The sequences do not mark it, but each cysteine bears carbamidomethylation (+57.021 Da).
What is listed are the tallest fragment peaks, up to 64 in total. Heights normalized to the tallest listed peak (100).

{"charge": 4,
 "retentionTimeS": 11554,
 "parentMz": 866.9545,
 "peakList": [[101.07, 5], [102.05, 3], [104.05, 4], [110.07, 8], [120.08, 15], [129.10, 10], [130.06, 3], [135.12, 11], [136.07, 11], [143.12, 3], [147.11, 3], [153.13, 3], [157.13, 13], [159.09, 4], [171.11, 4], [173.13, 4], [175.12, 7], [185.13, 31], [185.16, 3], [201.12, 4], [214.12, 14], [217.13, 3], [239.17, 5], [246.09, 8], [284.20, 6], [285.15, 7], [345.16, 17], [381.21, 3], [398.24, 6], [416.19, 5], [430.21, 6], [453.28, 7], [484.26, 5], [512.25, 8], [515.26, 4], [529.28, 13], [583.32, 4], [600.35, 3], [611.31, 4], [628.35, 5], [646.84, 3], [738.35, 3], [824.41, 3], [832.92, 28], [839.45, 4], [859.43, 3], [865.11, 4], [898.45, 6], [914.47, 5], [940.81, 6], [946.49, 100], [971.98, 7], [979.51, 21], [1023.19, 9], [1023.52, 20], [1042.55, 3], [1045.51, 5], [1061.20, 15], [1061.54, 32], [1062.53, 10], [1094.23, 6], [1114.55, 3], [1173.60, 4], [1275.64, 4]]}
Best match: LAVNMVPFPRLHFFMPGFAPLTSRGSQQYR
P(correct): 90%
Runners-up: n/a
Modifications: none
Calculated mass: 3463.7798 Da
Intensity explained: 81%
Backbone bonds with an ion: 13 of 29
Stretches of unproven order: L1-A2, P7-F8, P9-H12, P16-A19, P20-R24, G25-Y29
Peaks accounted for: 101.07 [immonium Q], 104.05 [immonium M], 110.07 [immonium H], 120.08 [immonium F], 136.07 [immonium Y], 143.12 [int AV-CO], 157.13 [a2], 171.11 [int AV], 175.12 [y1], 185.13 [b2], 214.12 [int VN], 246.09 [int NM], 284.20 [b3], 285.15 [int AVN], 345.16 [int VNM], 381.21 [b4-NH3], 398.24 [b4], 416.19 [int AVNM], 512.25 [b5-NH3], 529.28 [b5], 583.32 [int PGFAPL], 600.35 [a6], 611.31 [b6-NH3], 628.35 [b6], 646.84 [y11^2], 738.35 [y6], 824.41 [y15-NH3^2], 832.92 [y15^2], 865.11 [y22^3], 898.45 [y16^2], 946.49 [y24^3], 971.98 [y17^2], 979.51 [y25^3], 1023.19 [y26^3], 1023.52 [y26^3 13C], 1042.55 [b18-H2O^2], 1045.51 [y18^2], 1061.20 [y27^3], 1061.54 [y27^3 13C], 1094.23 [y28^3], 1275.64 [y11-NH3]

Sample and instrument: Sample organism: Homo sapiens. The proteins underwent trypsin digestion. The peptide ions were fragmented by HCD.